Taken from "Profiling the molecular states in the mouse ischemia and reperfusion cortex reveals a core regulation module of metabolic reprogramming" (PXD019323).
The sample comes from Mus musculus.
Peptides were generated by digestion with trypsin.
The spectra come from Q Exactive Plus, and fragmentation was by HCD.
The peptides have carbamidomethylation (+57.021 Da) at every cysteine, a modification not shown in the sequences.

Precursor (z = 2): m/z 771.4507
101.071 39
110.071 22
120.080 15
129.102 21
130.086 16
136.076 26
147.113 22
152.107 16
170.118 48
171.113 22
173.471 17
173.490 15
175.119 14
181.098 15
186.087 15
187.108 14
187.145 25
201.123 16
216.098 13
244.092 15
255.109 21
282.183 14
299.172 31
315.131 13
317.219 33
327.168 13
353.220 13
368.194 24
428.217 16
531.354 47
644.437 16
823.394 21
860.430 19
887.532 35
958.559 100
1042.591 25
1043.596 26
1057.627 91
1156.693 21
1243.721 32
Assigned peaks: y1 147.113, y3 317.219, y4 531.354, y5 644.437, y7 887.532, y8 958.559, y9 1057.627, y10 1156.693, y11 1243.721, b2 171.113, b3 299.172, y1-H2O 129.102, y1-NH3 130.086, b4-H2O 368.194, int. GQ 186.087, int. SV 187.108, int. QS 216.098, int. DQ 244.092, int. ADQ 315.131, int. ADQL 428.217, Imm-Q 101.071
Best match: LGQSVVADQLK(hib)GLK (confidence 90%)
Modifications: hydroxyisobutyrylation on K11
Elemental formula: C68H120N18O22
Monoisotopic mass: 1540.8825 Da
Mass error: +2.8 ppm
Matched intensity: 63%
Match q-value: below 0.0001
From protein: Adenylate cyclase type 9 (Adcy9, P51830)
Observed mass: 1540.887 Da